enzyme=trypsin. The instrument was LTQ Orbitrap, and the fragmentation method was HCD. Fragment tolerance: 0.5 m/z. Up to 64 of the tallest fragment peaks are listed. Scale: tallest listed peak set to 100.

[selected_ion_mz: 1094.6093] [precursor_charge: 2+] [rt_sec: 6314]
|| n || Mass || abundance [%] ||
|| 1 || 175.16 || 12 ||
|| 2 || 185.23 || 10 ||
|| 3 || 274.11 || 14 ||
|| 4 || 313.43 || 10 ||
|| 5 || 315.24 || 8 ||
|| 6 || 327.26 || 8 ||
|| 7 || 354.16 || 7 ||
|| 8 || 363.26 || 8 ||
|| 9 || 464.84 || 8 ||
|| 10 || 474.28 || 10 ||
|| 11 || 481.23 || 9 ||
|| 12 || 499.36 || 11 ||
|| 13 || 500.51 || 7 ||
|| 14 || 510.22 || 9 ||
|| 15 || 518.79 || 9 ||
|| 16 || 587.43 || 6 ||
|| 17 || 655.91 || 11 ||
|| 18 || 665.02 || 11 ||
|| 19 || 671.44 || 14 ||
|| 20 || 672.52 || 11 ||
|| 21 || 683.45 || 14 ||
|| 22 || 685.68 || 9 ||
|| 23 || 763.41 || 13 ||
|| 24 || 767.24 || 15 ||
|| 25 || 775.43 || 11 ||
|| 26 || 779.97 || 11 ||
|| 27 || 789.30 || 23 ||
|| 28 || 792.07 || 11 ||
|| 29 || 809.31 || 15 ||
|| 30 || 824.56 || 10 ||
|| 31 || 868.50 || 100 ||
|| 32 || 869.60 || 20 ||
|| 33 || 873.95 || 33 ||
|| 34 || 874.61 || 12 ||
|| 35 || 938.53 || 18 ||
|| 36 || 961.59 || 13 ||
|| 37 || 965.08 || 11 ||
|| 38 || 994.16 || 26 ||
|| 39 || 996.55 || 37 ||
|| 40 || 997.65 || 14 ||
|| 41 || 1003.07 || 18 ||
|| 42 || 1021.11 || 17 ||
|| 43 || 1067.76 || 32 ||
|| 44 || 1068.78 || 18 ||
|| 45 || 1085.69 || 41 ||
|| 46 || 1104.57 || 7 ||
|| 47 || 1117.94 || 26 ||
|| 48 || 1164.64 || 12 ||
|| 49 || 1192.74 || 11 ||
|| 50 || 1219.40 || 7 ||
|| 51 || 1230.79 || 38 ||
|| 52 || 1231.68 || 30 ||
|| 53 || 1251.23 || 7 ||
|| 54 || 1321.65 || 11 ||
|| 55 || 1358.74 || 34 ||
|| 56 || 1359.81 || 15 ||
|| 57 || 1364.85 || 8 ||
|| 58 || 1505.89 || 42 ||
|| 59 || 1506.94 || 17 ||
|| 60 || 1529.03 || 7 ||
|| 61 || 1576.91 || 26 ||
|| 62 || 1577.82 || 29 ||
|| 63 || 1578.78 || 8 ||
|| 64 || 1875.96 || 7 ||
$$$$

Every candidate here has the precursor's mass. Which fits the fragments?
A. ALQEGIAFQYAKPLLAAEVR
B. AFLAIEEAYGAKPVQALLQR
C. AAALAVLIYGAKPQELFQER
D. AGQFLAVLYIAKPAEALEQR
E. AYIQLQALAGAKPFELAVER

The peptide is ALQEGIAFQYAKPLLAAEVR (A). Number of matched b and y ions: 19 for A, 2 for B, 3 for C, 1 for D and 3 for E.

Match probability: 0.99
Fragment assignments: {"175.16": "y1", "185.23": "b2", "274.11": "y2", "313.43": "b3", "474.28": "y4", "481.23": "b5-H2O", "499.36": "b5", "683.45": "b7", "779.97": "y14-H2O++", "789.30": "y14++", "868.50": "y8", "869.60": "y8 isotope", "873.95": "y16++", "938.53": "y17++", "996.55": "y9", "997.65": "y9 isotope", "1067.76": "y10", "1068.78": "y10 isotope", "1085.69": "precursor-H2O++", "1104.57": "b10-NH3", "1164.64": "a11", "1192.74": "b11", "1230.79": "y11", "1231.68": "y11 isotope", "1358.74": "y12", "1359.81": "y12 isotope", "1505.89": "y13", "1506.94": "y13 isotope", "1576.91": "y14", "1577.82": "y14 isotope", "1875.96": "y17"}